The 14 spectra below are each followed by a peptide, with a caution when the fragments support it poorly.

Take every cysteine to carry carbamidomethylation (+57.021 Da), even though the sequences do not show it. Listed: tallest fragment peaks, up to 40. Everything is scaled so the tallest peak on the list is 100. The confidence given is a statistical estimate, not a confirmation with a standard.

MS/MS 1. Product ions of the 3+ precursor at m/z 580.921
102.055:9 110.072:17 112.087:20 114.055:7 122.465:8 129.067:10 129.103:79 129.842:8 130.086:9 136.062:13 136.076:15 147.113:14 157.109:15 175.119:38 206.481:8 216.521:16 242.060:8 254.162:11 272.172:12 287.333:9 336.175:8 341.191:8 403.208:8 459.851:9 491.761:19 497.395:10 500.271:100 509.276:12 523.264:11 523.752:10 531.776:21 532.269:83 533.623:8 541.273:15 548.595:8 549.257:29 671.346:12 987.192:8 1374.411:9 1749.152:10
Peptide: unidentified
Measured neutral mass: 1739.741 Da

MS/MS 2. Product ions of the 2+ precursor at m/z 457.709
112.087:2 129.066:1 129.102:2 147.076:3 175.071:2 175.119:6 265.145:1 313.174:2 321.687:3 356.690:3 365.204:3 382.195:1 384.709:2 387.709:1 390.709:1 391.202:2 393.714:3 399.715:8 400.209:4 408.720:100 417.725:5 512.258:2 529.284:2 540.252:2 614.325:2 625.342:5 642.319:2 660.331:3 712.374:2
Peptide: SSLS(+79.97)RER
Probability correct: 0.99
Bond coverage: 2 of 6; Measured neutral mass: 913.403 Da
Assigned peaks:
112.087: imm R-NH3
147.076: a2
175.071: b2
175.119: y1
265.145: y4-H3PO4^2+
321.687: y5-H3PO4^2+
365.204: y6-H3PO4^2+
408.720: precursor-H3PO4^2+
529.284: y4-H3PO4
642.319: b6-H3PO4

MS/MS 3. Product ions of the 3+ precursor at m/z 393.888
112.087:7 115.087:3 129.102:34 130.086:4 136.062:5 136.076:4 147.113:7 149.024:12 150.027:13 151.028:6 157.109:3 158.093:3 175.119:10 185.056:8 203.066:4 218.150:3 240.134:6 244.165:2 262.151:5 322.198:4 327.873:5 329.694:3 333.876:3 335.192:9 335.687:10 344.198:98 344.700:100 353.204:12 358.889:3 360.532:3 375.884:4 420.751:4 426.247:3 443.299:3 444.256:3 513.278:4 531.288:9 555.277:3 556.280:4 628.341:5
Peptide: not identified
Measured neutral mass: 1178.642 Da

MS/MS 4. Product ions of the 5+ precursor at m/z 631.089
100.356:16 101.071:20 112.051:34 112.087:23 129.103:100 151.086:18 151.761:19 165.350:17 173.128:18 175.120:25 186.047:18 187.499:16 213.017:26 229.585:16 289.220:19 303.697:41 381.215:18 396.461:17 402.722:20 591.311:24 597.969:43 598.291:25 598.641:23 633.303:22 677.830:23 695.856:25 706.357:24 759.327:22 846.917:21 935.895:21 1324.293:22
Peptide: no reliable match
Measured neutral mass: 3150.409 Da

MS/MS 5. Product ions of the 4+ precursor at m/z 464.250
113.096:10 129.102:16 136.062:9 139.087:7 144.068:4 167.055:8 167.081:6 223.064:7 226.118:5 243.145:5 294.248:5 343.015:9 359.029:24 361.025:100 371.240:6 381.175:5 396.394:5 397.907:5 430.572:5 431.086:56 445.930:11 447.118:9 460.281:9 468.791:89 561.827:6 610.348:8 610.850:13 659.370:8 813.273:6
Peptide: not identified
Measured neutral mass: 1852.971 Da

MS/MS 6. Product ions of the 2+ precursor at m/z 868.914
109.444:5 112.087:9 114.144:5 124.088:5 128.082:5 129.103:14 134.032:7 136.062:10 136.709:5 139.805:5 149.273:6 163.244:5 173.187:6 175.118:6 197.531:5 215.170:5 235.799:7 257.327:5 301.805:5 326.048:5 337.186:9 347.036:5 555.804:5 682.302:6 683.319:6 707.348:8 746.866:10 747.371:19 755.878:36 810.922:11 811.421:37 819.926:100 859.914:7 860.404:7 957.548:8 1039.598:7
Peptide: no peptide assigned
Measured neutral mass: 1735.813 Da

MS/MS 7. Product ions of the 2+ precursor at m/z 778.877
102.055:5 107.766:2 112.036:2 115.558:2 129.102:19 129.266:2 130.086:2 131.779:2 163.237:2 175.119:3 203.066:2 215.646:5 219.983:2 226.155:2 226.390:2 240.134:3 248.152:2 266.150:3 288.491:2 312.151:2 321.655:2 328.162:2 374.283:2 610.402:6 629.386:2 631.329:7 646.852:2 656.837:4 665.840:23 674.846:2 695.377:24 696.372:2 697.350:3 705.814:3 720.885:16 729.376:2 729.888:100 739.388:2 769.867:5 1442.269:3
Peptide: no reliable match
Measured neutral mass: 1555.739 Da

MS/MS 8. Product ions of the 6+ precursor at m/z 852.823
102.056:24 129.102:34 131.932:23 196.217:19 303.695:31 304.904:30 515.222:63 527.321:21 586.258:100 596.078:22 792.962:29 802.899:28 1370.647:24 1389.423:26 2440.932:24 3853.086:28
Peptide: unidentified
Measured neutral mass: 5110.894 Da

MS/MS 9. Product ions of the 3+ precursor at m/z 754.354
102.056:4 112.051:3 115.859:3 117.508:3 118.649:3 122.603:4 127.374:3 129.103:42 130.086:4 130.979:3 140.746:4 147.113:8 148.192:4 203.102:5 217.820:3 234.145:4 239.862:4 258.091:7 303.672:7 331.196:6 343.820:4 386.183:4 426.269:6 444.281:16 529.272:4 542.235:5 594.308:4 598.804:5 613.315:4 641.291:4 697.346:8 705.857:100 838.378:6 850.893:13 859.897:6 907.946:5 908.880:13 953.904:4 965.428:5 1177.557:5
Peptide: none found
Measured neutral mass: 2260.040 Da

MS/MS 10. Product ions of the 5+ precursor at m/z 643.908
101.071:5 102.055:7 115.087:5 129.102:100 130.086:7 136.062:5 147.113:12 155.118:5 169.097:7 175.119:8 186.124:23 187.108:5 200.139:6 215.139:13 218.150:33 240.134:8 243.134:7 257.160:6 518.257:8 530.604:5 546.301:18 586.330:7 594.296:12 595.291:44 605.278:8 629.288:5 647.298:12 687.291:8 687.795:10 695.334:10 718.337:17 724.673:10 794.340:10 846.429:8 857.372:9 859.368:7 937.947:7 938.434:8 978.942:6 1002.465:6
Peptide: no reliable match
Measured neutral mass: 3214.504 Da

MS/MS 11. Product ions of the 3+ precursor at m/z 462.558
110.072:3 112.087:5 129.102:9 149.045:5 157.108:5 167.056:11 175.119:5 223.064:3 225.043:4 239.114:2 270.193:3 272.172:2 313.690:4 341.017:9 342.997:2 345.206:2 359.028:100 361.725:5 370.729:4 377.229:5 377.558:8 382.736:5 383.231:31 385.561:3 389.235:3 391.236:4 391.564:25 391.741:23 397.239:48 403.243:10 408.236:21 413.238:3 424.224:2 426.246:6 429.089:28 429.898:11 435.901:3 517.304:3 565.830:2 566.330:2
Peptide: no confident match
Measured neutral mass: 1384.652 Da

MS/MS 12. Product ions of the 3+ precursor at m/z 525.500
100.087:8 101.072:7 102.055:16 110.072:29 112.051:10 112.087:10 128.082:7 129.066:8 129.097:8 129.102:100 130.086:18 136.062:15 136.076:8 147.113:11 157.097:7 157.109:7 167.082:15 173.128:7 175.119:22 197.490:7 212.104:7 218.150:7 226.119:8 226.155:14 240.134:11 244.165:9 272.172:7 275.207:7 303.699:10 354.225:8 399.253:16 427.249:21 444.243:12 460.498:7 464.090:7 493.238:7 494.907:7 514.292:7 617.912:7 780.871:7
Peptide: unidentified
Measured neutral mass: 1573.478 Da

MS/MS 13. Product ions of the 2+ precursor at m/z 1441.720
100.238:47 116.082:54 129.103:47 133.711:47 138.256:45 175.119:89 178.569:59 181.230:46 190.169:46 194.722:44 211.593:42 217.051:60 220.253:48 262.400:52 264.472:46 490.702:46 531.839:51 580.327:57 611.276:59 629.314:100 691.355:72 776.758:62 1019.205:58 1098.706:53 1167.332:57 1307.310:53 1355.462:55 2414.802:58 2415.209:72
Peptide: unknown
Measured neutral mass: 2881.425 Da

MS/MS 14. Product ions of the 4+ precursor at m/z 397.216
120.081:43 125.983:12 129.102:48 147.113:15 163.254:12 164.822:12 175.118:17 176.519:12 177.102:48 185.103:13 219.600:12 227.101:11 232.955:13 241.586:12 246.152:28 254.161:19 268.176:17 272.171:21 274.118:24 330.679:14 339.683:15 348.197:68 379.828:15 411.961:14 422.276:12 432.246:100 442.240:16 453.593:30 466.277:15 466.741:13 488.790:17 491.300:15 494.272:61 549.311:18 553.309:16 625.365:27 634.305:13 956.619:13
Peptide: unknown
Measured neutral mass: 1584.835 Da

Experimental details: Sample origin: Homo sapiens. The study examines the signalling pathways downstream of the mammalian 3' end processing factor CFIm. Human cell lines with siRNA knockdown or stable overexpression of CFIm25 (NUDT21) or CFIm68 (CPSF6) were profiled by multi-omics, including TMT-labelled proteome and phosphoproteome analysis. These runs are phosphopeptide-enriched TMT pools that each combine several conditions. Instrument = Q Exactive HF.